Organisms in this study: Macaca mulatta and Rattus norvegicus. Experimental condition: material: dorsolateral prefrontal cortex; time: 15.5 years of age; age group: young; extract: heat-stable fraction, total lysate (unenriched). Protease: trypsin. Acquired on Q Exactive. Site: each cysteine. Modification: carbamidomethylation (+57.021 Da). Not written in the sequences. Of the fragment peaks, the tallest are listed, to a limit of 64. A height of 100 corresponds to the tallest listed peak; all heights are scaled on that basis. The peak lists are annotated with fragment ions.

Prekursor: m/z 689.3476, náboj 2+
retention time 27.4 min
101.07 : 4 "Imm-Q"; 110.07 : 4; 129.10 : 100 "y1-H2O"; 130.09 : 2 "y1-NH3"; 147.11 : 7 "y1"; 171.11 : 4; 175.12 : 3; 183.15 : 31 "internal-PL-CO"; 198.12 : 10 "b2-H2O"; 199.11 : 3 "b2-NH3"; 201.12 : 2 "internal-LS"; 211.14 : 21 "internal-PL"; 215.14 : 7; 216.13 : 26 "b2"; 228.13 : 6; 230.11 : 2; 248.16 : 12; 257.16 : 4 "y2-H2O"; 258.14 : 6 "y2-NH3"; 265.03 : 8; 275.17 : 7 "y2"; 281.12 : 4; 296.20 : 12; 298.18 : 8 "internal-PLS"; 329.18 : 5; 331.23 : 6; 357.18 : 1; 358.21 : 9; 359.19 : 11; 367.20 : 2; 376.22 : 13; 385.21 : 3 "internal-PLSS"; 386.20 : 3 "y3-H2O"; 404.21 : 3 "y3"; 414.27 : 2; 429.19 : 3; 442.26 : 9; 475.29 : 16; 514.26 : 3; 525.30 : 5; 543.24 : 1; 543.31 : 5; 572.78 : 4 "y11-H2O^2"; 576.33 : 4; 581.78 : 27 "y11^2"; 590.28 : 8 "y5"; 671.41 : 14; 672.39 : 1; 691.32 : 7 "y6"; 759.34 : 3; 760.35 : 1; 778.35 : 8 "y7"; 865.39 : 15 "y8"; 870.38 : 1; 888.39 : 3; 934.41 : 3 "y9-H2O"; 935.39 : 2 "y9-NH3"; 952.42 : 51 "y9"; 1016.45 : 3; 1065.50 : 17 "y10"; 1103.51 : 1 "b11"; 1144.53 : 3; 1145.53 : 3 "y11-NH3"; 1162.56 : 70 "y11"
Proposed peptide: SKPLSSSTGEEQK (99%)
Modifications: none
Formula: C56H96N16O24
Precursor error: +1.7 ppm
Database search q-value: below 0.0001
Measured neutral mass: 1376.681 Da
Order not shown by the fragments: S1-K2, G9-E10